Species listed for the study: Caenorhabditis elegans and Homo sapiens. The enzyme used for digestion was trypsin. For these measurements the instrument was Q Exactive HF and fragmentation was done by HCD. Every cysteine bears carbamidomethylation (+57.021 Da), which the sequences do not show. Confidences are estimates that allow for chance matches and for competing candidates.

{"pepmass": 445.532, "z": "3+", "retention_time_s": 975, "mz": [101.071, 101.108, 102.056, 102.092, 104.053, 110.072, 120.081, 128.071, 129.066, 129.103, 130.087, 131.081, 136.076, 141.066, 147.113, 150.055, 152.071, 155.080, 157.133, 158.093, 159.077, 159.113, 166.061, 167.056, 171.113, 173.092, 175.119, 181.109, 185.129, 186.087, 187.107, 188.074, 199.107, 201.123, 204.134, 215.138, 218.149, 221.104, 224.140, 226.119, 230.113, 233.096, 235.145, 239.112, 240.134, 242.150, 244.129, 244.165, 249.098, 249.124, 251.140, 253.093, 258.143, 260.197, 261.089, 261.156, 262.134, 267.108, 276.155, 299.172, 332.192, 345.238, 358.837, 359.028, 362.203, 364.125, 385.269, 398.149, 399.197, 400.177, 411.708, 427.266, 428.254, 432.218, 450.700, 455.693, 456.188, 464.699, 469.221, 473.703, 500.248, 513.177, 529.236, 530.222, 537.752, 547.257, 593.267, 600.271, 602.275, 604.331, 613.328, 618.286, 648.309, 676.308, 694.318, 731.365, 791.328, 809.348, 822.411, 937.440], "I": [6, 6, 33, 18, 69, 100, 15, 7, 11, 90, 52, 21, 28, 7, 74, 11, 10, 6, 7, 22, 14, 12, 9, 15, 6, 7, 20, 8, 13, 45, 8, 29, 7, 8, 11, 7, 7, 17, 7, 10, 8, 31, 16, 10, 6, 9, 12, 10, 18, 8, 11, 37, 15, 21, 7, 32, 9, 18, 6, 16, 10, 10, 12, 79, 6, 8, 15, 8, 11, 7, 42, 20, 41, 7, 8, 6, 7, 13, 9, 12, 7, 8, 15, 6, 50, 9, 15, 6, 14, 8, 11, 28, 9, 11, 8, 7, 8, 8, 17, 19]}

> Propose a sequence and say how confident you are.
MEHDFRENEK - 0.99

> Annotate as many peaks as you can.
147.113 y1; 276.155 y2; 822.411 y6; 411.708 y6^2; 937.440 y7; 469.221 y7^2; 537.752 y8^2; 358.837 y8^3; 602.275 y9^2; 261.089 b2; 398.149 b3; 513.177 b4; 530.222 b8^2; 129.103 y1-H2O; 130.087 y1-NH3; 258.143 y2-H2O; 529.236 y8-NH3^2; 593.267 y9-H2O^2; 233.096 a2; 101.108 imm(K); 102.056 imm(E); 104.053 imm(M); 110.072 imm(H); 120.081 imm(F)